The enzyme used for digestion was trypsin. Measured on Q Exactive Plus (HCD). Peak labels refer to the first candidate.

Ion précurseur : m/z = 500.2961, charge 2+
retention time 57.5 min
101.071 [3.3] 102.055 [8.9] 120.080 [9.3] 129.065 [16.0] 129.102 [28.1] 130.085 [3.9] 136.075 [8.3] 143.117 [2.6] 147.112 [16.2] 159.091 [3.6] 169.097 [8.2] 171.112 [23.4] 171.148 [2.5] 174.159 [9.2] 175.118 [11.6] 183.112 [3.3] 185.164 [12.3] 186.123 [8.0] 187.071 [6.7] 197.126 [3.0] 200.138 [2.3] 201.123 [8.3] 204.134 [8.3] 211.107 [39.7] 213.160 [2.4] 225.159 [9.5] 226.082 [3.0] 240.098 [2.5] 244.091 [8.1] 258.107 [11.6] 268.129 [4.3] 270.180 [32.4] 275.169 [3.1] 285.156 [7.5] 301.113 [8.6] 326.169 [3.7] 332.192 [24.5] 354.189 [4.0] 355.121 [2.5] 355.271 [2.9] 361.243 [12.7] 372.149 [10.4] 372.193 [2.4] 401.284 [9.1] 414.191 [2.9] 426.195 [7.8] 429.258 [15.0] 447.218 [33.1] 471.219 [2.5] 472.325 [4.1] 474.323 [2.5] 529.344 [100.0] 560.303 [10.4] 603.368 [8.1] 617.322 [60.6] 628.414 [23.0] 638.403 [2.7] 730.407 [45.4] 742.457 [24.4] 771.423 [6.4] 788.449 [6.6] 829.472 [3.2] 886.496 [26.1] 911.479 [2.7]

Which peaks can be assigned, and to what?
147.11 = y1 +K, 204.13 = y2 +G, 275.17 = y3 +A, 332.19 = y4 +G, 447.22 = y5 +N[+0.9840], 560.30 = y6 +L, 617.32 = y7 +G, 730.41 = y8 +L, 829.47 = y9 +V, 886.50 = y10 +G, 171.11 = b2 +IG, 270.18 = b3 +V, 129.10 = y1-18, 130.09 = y1-17, 186.12 = y2-18, 143.12 = a2, 244.09 = int N[+0.9840]GA, 301.11 = int N[+0.9840]GAG

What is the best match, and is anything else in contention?
IGVLGLN[+0.9840]GAGK [near certain]